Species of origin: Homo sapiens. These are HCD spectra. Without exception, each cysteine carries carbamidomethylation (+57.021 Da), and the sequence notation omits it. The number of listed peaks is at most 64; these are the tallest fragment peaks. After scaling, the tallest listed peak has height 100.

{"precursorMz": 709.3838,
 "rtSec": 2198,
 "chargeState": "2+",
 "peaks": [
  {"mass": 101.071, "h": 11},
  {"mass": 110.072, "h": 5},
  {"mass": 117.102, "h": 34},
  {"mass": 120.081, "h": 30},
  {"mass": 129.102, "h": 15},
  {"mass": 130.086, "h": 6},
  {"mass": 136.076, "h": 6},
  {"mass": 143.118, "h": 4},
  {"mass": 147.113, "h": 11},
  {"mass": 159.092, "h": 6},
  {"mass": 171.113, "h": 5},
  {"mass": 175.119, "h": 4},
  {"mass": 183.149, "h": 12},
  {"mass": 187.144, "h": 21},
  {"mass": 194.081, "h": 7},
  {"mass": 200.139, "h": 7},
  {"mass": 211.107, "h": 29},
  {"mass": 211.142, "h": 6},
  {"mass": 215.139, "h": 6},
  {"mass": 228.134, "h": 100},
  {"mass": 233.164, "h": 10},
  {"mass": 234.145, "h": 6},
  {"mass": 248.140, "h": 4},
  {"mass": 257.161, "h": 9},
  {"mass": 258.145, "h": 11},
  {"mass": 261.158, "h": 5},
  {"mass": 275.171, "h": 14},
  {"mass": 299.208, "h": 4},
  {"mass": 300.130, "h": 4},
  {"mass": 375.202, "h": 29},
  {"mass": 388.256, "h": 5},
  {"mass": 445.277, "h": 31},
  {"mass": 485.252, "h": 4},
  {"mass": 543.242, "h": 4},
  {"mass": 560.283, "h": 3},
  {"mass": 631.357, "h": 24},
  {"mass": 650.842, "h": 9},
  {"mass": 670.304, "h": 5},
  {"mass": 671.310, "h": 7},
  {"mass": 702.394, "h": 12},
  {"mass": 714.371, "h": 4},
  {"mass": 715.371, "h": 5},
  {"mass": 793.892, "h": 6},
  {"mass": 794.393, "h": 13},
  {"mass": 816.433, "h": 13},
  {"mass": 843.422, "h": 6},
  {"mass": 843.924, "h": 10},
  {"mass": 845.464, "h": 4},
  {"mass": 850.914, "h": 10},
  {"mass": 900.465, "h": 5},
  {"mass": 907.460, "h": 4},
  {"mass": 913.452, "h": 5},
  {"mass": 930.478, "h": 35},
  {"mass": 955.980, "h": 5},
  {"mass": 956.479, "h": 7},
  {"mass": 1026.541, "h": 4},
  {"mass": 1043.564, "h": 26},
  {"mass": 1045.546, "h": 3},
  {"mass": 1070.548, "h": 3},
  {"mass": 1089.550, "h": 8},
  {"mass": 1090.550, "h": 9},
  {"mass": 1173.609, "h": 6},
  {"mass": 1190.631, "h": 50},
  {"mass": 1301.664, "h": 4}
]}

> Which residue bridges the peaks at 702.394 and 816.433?
The step is 114.039; asparagine (N) has residue mass 114.043 and matches it.

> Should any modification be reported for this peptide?
No modifications to list.

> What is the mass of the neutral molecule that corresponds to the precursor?
It comes to 1416.753 Da, via (m/z − 1.00728) × 2.

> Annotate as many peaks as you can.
{"147.113": "y_1 +K", "275.171": "y_2 +Q", "388.256": "y_3 +I", "445.277": "y_4 +G", "631.357": "y_5 +W", "702.394": "y_6 +A", "816.433": "y_7 +N", "930.478": "y_8 +N", "1043.564": "y_9 +L", "1190.631": "y_10 +F", "228.134": "b_2 +VQ", "375.202": "b_3 +F", "129.102": "y_1-H2O", "130.086": "y_1-NH3", "257.161": "y_2-H2O", "258.145": "y_2-NH3", "913.452": "y_8-NH3", "1026.541": "y_9-NH3", "1173.609": "y_10-NH3", "1301.664": "y_11-NH3", "211.107": "b_2-NH3", "200.139": "a_2", "143.118": "int. GI-CO", "171.113": "int. GI", "233.164": "int. FL-CO", "261.158": "int. FL", "300.130": "int. NNA", "485.252": "int. WGIQ", "101.071": "imm Q", "120.081": "imm F", "159.092": "imm W"}

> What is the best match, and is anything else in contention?
VQFLNNAWGIQK
Reliability: very strong, 99%

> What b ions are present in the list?
b2 and b3.

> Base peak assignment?
For m/z 228.134, the assignment is b_2: the first 2 residues (VQ), charge 1+.

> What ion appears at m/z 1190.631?
The signal at m/z 1190.631 corresponds to y_10, namely the last 10 residues (FLNNAWGIQK), charge 1+.

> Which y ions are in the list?
y1, y2, y3, y4, y5, y6, y7, y8, y9 and y10.